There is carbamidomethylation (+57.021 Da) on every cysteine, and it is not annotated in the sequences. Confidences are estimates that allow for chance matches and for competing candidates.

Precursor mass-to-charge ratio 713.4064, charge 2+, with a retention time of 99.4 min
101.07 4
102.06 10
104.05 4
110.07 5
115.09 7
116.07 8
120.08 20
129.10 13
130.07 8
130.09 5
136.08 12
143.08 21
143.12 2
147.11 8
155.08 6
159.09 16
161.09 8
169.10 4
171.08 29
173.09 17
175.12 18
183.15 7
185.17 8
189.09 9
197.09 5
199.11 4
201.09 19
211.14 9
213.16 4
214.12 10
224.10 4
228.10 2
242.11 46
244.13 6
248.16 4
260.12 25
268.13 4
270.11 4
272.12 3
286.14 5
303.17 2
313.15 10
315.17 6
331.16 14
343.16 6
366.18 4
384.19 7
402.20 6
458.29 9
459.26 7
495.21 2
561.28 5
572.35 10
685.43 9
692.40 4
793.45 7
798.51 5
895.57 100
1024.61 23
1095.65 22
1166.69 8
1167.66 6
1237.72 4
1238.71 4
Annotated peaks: 895.57 [y8], 242.11 [b3-H2O], 171.08 [b2-H2O], 260.12 [b3], 1024.61 [y9], 1095.65 [y10], 143.08 [int. AA], 201.09 [int. AE], 175.12 [y1], 173.09 [int. TA], 331.16 [b4], 572.35 [y5], 313.15 [b4-H2O], 214.12 [int. AAA], 102.06 [Imm-E], 211.14 [int. PL], 685.43 [y6], 189.09 [b2], 161.09 [a2], 1166.69 [y11], 115.09 [int. AA-CO], 183.15 [int. PL-CO], 384.19 [b5-H2O], 402.20 [b5], 155.08 [int. TA-H2O], 315.17 [int. TAAA], 244.13 [int. TAA], 343.16 [int. AAAE], 798.51 [y7], 1237.72 [y12], 272.12 [int. AAE], 303.17 [a4]
Interpretation: STAAAEPLLLNAVR
Certainty: 99%
Competing matches: -
Precursor error: -0.3 ppm; Matched intensity: 70%; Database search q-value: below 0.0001; Protein match: Uroporphyrinogen decarboxylase (LOC100817154, I1LMX6); Taxon: Glycine max; Measured neutral mass: 1424.798 Da; Stretches of unproven order: S1-T2, L10-V13

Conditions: The biological material was derived from Glycine max. Experimental condition: material: leaf; setting: growth chamber, vermiculite; time: 28 days after planting. Enzyme used for proteolysis: trypsin. Instrument: Q Exactive HF.